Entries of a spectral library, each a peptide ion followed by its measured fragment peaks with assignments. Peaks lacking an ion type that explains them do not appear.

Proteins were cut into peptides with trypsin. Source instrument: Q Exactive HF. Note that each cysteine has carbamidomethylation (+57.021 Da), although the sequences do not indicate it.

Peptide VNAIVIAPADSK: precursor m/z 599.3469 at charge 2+
129.103	35	y1-H2O
130.087	10	y1-NH3
147.113	44	y1
169.098	8	AP internal
186.088	7	NA internal
197.093	10	b2-NH3
213.160	7	IV internal
214.119	59	b2
234.146	10	y2
284.125	12	PAD internal
284.198	8	AIV internal
285.157	85	b3
299.172	17	NAI internal
349.173	8	y3
353.218	18	IAPA internal
370.246	11	a4
371.158	7	PADS internal
381.214	12	b4-NH3
398.241	35	b4
499.252	11	y5-H2O
517.263	100	y5
588.301	52	y6
701.384	67	y7
800.455	64	y8
913.539	26	y9
984.576	24	y10
ID confidence: near certain

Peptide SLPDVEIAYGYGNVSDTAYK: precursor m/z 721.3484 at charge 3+
129.102	23	y1-H2O
130.086	9	y1-NH3
136.076	100	Y immonium
147.113	12	y1
173.129	71	a2
193.097	9	YG-CO internal
201.124	20	b2
207.112	8	AY-CO internal
213.087	22	PD internal
221.092	11	YG internal
235.108	6	AY internal
310.176	9	y2
312.154	17	PDV internal
395.193	8	b4-H2O
441.198	34	PDVE internal
482.261	15	y4
554.283	19	PDVEI internal
625.319	24	PDVEIA internal
684.319	60	y6
783.387	15	y7
897.430	13	y8
937.427	8	y9-NH3
954.453	45	y9
1117.521	10	y10
1174.532	19	y11
1337.606	9	y12
1408.643	8	y13
ID confidence: near certain

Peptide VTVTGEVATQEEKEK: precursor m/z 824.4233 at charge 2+
173.128	33	a2
183.113	36	b2-H2O
201.123	96	b2
229.118	12	EV internal
276.156	12	y2
282.180	61	b3-H2O
401.238	12	b4
404.250	13	y3
533.294	14	y4
569.291	33	b6-H2O
674.831	44	y12²⁺
724.364	33	y13²⁺
790.392	13	y6
891.436	46	y7
962.476	95	y8
1061.547	46	y9
1190.594	15	y10
1247.613	88	y11
1348.658	100	y12
1447.728	29	y13
ID confidence: near certain

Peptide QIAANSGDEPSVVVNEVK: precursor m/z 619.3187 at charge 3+
102.055	31	E immonium
129.102	18	y1-H2O
147.113	23	y1
157.097	21	PS-CO internal
167.081	23	PS-H2O internal
185.092	33	PS internal
214.155	36	a2
242.149	18	b2
244.092	18	NE internal
245.077	24	DE internal
246.181	33	y2
266.149	17	PSV-H2O internal
284.159	16	PSV internal
296.160	24	b3-NH3
313.185	15	b3
343.161	30	VNE internal
383.227	18	PSVV internal
442.229	34	VVNE internal
485.781	62	y9²⁺
489.265	36	y4
568.269	15	b6-NH3
588.334	78	y5
687.403	100	y6
739.333	26	b8-H2O
757.342	17	b8
786.472	48	y7
868.376	24	b9-H2O
873.503	69	y8
886.387	21	b9
970.555	74	y9
ID confidence: near certain

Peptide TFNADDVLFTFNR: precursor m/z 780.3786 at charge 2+
120.081	34	F immonium
158.092	8	y1-NH3
175.119	14	y1
186.087	14	NA internal
221.128	100	a2
249.123	29	b2
262.118	8	FN internal
289.162	7	y2
363.166	18	b3
416.140	7	NADD internal
436.229	9	y3
537.276	31	y4
667.313	6	y5-NH3
684.345	66	y5
797.429	72	y6
896.499	38	y7
1011.526	39	y8
1126.552	60	y9
1197.589	45	y10
1294.599	10	y11-NH3
1311.631	69	y11
ID confidence: near certain

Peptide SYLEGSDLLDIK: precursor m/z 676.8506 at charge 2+
129.102	10	y1-H2O
130.086	6	y1-NH3
136.076	18	Y immonium
147.112	11	y1
201.123	7	DL-CO internal
215.139	15	LE-CO internal
223.107	100	a2
229.118	6	DL internal
243.134	19	LE internal
251.102	53	b2
260.196	18	y2
300.155	6	LEG internal
342.201	6	DLL internal
364.186	8	b3
375.222	12	y3
488.306	9	y4
601.390	10	y5
803.451	5	y7
860.471	30	y8
971.501	6	y9-H2O
989.513	22	y9
1102.598	17	y10
ID confidence: near certain